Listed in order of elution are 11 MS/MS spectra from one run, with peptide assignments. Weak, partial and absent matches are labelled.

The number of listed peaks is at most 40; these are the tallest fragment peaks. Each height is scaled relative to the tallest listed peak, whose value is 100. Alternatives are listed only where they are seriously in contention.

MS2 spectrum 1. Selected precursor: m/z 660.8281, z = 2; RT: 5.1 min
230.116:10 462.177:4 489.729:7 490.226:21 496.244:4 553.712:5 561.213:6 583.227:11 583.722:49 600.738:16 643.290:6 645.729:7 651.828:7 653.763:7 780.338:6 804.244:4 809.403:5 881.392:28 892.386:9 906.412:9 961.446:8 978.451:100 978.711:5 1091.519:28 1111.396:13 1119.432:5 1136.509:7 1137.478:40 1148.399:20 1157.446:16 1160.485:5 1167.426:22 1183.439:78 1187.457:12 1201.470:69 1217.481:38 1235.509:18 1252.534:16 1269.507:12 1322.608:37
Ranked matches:
  TGALPTSTNDSTR, 0.75
Observed mass: 1319.642 Da
Fragment annotation:
230.116: b3
489.729: y9²⁺
651.828: parent-H2O²⁺
780.338: y7
881.392: y8
978.451: y9
1091.519: y10

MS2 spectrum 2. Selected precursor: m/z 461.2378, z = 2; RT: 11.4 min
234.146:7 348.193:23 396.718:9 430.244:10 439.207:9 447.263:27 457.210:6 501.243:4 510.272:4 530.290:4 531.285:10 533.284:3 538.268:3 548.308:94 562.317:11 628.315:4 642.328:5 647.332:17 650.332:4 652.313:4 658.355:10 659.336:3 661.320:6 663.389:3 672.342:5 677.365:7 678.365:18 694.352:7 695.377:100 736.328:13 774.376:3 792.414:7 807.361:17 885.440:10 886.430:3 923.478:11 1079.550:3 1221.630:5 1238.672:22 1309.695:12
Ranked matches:
  EPFTVNSK, 0.99
Intensity explained: 55%
Backbone bonds with an ion: 6 of 7
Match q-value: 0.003
Observed mass: 920.461 Da
Residues the ladder does not order: S7-K8
Fragment annotation:
234.146: y2
348.193: y3
396.718: y7²⁺
447.263: y4
457.210: b4-H2O
530.290: y5-H2O
531.285: y5-NH3
548.308: y5
677.365: y6-H2O
695.377: y6

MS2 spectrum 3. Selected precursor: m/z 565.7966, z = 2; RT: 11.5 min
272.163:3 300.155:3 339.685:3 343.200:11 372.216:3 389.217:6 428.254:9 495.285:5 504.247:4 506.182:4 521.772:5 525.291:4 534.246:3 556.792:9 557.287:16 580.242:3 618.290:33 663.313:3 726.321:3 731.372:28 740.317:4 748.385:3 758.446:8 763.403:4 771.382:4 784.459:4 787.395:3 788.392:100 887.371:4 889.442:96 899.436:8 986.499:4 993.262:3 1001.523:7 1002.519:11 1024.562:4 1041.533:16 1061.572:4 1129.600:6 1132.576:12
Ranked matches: none found
Observed mass: 1129.579 Da

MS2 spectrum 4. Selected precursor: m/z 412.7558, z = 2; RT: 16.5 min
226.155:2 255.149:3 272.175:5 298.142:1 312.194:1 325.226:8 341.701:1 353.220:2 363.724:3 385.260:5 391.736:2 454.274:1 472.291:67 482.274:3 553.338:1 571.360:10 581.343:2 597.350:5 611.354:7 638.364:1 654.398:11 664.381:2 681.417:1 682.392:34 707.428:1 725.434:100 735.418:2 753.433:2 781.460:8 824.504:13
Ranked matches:
  (pyro)-QIKSIPR, 0.40
Observed mass: 823.497 Da
Fragment annotation:
255.149: y2-NH3
272.175: y2
325.226: a3
353.220: b3
385.260: y3
454.274: y4-H2O
472.291: y4
553.338: b5
824.504: parent

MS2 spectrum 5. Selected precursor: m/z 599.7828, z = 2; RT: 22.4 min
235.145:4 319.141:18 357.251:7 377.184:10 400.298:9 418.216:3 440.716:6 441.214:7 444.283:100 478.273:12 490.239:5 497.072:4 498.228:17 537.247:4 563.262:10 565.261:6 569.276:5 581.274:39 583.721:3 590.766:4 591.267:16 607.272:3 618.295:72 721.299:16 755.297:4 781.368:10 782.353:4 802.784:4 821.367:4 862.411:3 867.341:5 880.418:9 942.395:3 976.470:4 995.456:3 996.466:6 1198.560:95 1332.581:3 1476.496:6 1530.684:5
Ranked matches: no reliable match
Observed mass: 1197.551 Da

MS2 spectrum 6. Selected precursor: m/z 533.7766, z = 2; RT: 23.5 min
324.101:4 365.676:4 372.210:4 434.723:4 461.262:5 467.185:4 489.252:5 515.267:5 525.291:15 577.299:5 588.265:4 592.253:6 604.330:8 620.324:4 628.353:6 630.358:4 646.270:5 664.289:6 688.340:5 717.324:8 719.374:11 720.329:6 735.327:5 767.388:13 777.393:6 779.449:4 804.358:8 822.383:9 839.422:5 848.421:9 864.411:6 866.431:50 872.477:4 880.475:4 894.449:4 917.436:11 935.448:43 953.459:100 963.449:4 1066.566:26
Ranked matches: no reliable match
Observed mass: 1065.539 Da

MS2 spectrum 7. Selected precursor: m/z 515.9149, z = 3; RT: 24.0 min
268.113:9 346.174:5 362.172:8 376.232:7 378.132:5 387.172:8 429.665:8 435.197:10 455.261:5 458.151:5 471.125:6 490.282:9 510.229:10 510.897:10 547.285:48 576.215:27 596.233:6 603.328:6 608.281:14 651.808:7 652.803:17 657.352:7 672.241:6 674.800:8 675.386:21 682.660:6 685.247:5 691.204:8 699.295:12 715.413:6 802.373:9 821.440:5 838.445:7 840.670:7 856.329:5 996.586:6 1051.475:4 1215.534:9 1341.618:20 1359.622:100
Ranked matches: no confident match
Observed mass: 1544.723 Da

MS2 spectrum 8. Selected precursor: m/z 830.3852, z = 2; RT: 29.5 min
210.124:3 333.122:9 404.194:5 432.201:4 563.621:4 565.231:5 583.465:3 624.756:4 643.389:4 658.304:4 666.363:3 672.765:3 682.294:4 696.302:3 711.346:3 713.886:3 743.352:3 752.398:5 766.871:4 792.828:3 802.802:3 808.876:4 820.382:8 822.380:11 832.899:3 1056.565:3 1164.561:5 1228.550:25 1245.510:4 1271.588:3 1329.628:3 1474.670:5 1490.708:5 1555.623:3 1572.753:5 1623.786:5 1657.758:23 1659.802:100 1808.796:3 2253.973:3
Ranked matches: unknown
Observed mass: 1658.756 Da

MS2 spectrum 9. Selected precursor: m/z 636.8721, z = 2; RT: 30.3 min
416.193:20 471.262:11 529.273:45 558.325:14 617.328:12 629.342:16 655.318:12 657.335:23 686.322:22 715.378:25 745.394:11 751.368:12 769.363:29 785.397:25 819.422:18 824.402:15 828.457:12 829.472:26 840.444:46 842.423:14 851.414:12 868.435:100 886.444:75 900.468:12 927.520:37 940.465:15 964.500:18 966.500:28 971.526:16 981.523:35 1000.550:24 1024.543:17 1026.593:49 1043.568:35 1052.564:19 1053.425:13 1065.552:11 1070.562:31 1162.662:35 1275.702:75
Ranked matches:
  FVVVLQDTPVR, 0.85
Intensity explained: 15%
Backbone bonds with an ion: 4 of 10
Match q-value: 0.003
Observed mass: 1271.730 Da
Residues the ladder does not order: F1-V2, Q6-R11
Fragment annotation:
715.378: y6
828.457: y7
927.520: y8
981.523: b9-H2O
1026.593: y9

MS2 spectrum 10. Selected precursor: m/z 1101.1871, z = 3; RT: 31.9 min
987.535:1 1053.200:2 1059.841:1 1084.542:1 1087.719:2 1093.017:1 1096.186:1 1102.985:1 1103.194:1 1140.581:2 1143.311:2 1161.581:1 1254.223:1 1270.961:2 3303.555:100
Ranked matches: not identified
Observed mass: 3300.539 Da

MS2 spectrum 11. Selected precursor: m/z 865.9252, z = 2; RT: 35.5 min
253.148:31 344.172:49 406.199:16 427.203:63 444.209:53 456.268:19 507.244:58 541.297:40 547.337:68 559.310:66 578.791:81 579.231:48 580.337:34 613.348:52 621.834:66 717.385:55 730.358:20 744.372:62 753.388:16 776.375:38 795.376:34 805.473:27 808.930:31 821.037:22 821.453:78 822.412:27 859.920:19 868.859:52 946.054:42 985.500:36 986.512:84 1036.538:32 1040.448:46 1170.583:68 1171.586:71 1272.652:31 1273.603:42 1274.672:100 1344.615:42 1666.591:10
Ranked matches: unidentified
Observed mass: 1729.836 Da

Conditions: Source organism: Phytophthora nicotianae. Flagella and cell bodies separated, membrane proteins enriched (Mem-PER kit), SDS-PAGE gel bands trypsin-digested, C18 desalted; nanoElute C18 Aurora column, timsTOF Pro, positive DDA-PASEF, PEAKS label-free quantification. The enzyme used for digestion was trypsin. MS instrument: timsTOF Pro.